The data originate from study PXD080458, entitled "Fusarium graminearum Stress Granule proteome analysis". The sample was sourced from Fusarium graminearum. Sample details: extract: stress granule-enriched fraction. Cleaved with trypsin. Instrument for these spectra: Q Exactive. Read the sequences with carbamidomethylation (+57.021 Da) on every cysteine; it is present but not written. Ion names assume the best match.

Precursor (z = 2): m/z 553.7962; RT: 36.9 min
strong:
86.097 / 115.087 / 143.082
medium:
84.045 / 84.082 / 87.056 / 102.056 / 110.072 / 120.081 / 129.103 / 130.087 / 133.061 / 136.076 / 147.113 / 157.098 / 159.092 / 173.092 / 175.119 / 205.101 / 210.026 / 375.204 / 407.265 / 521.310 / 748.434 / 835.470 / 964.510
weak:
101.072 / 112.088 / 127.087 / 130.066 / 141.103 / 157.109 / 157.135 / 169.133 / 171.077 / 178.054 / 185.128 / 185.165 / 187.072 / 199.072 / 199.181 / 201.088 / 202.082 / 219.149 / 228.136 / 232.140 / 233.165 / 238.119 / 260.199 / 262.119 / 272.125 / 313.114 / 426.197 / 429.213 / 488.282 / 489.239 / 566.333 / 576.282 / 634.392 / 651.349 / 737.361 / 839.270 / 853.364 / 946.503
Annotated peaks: 147.113 y1 | 260.199 y2 | 407.265 y3 | 521.310 y4 | 634.392 y5 | 748.434 y6 | 835.470 y7 | 964.510 y8 | 143.082 b2 | 272.125 b3 | 129.103 y1-H2O | 130.087 y1-NH3 | 946.503 y8-H2O | 115.087 a2 | 173.092 internal AE-CO | 201.088 internal AE | 202.082 internal SN | 228.136 internal NL | 262.119 internal NF | 375.204 internal LNF | 429.213 internal SNLN | 84.045 imm(E-H2O) | 84.082 imm(K-NH3) | 86.097 imm(L/I) | 87.056 imm(N) | 102.056 imm(E) | 120.081 imm(F)
Proposed peptide: AAESNLNFIK
Certainty: 99%
Monoisotopic mass: 1105.5768 Da
Explained intensity: 66%
Bond coverage: 8 of 9
Protein match: Succinate--CoA ligase [ADP-forming] subunit beta, mitochondrial (FUG_LOCUS562353, A0A2H3HG16)
Protein's organism: Gibberella zeae
Measured neutral mass: 1105.578 Da
Residues whose order the peaks leave open: none